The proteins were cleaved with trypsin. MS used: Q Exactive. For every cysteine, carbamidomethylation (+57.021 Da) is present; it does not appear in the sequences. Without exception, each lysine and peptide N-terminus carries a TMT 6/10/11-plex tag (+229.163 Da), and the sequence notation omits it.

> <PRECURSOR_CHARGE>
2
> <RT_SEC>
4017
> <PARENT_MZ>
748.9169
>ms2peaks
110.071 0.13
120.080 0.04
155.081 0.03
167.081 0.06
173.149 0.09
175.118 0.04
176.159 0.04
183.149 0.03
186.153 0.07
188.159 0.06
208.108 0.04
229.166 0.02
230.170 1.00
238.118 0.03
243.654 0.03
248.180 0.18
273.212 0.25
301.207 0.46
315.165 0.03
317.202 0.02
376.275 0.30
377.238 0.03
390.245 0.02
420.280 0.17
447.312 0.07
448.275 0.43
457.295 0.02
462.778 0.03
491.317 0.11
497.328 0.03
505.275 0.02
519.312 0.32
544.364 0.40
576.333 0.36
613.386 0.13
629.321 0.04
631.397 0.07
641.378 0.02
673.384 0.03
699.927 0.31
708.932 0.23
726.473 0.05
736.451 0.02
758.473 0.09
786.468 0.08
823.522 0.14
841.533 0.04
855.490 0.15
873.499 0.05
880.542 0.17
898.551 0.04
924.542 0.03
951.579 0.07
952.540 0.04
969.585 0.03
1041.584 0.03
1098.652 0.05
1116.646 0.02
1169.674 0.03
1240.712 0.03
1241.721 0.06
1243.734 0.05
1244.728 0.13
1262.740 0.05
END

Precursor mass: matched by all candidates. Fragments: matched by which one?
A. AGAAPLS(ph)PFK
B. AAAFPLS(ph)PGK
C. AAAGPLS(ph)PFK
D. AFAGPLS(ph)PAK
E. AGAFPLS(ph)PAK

Option D. The b and y ions that match come to 2 for A, 2 for B, 2 for C, 9 for D and 7 for E.

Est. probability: 99%
Peak annotations: 120.08 -> imm. F; 155.08 -> GP internal; 230.17 -> tag ion; 273.21 -> a(1); 301.21 -> b(1); 376.28 -> y(1); 420.28 -> a(2); 447.31 -> y(2); 448.28 -> b(2); 491.32 -> a(3); 519.31 -> b(3); 544.36 -> y(3); 576.33 -> b(4); 613.39 -> y(4)-H3PO4; 673.38 -> b(5); 699.93 -> parent-H3PO4^2+; 726.47 -> y(5)-H3PO4; 758.47 -> a(6); 786.47 -> b(6); 823.52 -> y(6)-H3PO4; 855.49 -> b(7)-H3PO4; 880.54 -> y(7)-H3PO4; 951.58 -> y(8)-H3PO4; 952.54 -> b(8)-H3PO4; 1098.65 -> y(9)-H3PO4